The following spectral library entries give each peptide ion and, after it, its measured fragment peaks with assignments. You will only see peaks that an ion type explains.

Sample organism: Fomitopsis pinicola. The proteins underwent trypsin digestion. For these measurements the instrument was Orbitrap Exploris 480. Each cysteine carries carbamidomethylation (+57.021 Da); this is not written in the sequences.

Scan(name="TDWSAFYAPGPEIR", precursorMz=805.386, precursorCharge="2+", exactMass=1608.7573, mz_array=[120.081,136.076,159.092,175.120,217.083,288.203,571.317,668.371,739.408,902.466,1049.547,1120.565,1207.617], intensity_array=[0.37,0.19,0.94,0.35,0.18,0.18,0.14,1.00,0.38,0.74,0.54,0.21,0.25], ion=["immonium F","immonium Y","immonium W","y1","b2","y2","y5","y6","y7","y8","y9","y10","y11"])
Estimated confidence: firm, 99%

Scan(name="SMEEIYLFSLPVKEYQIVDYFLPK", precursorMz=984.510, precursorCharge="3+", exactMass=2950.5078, mz_array=[120.081,129.102,136.076,147.114,191.085,197.129,201.123,219.079,226.156,244.166,249.160,259.093,277.155,325.225,348.123,357.251,372.179,390.133,459.155,477.163,590.254,667.374,735.312,745.387,771.919,782.408,869.972,881.477,970.036,994.558,1043.569,1044.069,1100.114,1181.635,1285.675,1414.736,1415.745,1738.945,1739.950], intensity_array=[0.21,0.34,0.34,0.18,0.52,0.09,0.09,0.38,0.14,1.00,0.09,0.21,0.14,0.09,0.24,0.17,0.14,0.07,0.09,0.34,0.11,0.11,0.08,0.12,0.10,0.11,0.21,0.15,0.12,0.11,0.12,0.18,0.09,0.12,0.08,0.10,0.11,0.18,0.21], ion=["immonium F","y1-H2O","immonium Y","y1","a2","int PV","int SL","b2","y2-H2O","y2","int IY-CO","int EE","int IY","int PVK","b3","y3","int EEI","int MEE","b4-H2O","b4","b5","y5","b6-H2O","int PVKEYQ","y12 2+","y6","y14 2+","y7","y16 2+","y8","y17 2+","y17 2+ M+1","y18 2+","y19 2+","y10","y11","y11 M+1","y14","y14 M+1"])
Estimated confidence: firm, 99%

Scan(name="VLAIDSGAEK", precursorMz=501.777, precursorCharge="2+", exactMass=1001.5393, mz_array=[129.102,147.113,185.165,213.159,258.145,284.198,491.250,606.275,719.363,790.396,903.478], intensity_array=[0.19,0.15,1.00,0.41,0.17,0.14,0.39,0.37,0.27,0.85,0.15], ion=["y1-H2O","y1","a2","b2","y2-H2O","b3","y5","y6","y7","y8","y9"])
Estimated confidence: firm, 99%